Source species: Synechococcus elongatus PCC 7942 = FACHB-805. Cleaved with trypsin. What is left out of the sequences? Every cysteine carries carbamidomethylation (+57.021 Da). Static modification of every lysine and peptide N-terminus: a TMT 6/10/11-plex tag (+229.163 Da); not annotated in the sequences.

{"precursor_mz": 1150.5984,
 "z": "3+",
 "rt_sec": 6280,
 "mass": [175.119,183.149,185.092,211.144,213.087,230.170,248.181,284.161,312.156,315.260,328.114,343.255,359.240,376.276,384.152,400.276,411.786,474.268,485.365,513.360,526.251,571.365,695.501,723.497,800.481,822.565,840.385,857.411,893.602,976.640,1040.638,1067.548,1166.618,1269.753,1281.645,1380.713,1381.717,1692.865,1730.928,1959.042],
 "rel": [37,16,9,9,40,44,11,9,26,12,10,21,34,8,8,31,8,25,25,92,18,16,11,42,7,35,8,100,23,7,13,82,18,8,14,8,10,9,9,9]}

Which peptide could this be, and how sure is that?
1) LGIPIVAM[Oxidation]LDTNCDPDVVDVPIPGNDDAIR [very likely, 90%]

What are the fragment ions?
175.119 [y1+]; 183.149 [int IP-CO]; 185.092 [int DP-CO]; 211.144 [int IP]; 213.087 [int DP]; 230.170 [cleaved tag]; 312.156 [int PDV]; 315.260 [a1+]; 328.114 [int DPD]; 343.255 [b1+]; 359.240 [y3+]; 384.152 [int PGND]; 400.276 [b2+]; 474.268 [y4+]; 485.365 [a3+]; 513.360 [b3+]; 526.251 [int PDVVD]; 695.501 [a5+]; 723.497 [b5+]; 822.565 [b6+]; 840.385 [y8-NH3+]; 857.411 [y8+]; 893.602 [b7+]; 976.640 [b8-CH4SO+]; 1040.638 [b8+]; 1067.548 [y10+]; 1166.618 [y11+]; 1281.645 [y12+]; 1380.713 [y13+]; 1381.717 [y13+ 13C]

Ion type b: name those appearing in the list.
b1, b2, b3, b5, b6, b7 and b8.

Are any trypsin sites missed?
None.